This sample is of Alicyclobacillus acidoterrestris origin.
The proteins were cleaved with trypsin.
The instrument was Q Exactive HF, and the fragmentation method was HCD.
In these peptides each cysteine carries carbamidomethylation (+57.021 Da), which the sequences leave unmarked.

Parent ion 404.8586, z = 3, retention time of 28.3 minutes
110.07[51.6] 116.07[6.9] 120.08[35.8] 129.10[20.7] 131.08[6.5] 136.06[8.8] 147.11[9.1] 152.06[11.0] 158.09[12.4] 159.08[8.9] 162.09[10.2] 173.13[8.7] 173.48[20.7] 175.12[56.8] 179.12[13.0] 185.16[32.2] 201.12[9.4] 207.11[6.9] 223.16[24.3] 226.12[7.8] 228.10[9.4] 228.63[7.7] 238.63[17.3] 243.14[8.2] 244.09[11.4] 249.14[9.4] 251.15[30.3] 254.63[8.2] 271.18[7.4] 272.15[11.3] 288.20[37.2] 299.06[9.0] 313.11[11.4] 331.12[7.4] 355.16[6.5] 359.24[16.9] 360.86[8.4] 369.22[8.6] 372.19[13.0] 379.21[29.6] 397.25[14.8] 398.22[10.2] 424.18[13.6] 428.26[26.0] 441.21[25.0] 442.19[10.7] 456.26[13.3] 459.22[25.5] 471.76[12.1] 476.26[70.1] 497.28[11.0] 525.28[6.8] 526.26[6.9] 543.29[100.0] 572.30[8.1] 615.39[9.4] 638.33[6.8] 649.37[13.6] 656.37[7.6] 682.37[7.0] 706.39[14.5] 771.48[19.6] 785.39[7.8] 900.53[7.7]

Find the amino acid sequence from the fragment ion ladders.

Converting the precursor at m/z 404.8586 (3+) to neutral mass gives 1211.554 Da.

y ions in order from the C-terminus, measured from water plus a proton (19.018):
y1 175.12: +156.10 = R
y2 288.20: +113.08 = L/I
y3 359.24: +71.04 = A
Step from the last y ion to MH+: 853.32 = an unread stretch

The b series goes from the N-terminus, and its starting value is a proton (1.007):
b2 243.14: +242.13 = maybe E + L/I, or K + N; order not shown
b3 372.19: +129.05 = E
b4 459.22: +87.03 = S
b5 572.30: +113.08 = L/I

Joining the ladders at b 572.30 and y 359.24: 282.03 = an unread stretch

Together the steps give <242.13>ESL<282.03>ALR, with each open stretch written as its mass. L = Leu or Ile.

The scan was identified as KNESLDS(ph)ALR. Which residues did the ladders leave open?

- KN: calculated 242.138, observed 242.13
- DS(ph): calculated 282.025, observed 282.03
Total: 1211.555 Da calculated, 1211.554 Da from the precursor.

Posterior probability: 99%
Annotation: 543.29 -> y5-H3PO4+; 175.12 -> y1+; 288.20 -> y2+; 428.26 -> y4-H3PO4+; 459.22 -> b4+; 441.21 -> b4-H2O+; 359.24 -> y3+; 372.19 -> b3+; 158.09 -> y1-NH3+; 313.11 -> internal NES-H2O; 272.15 -> y5-H3PO4++; 442.19 -> b4-NH3+; 243.14 -> b2+; 572.30 -> b5+; 226.12 -> b2-NH3+; 656.37 -> y6-H3PO4+; 331.12 -> internal NES; 271.18 -> y2-NH3+; 355.16 -> b3-NH3+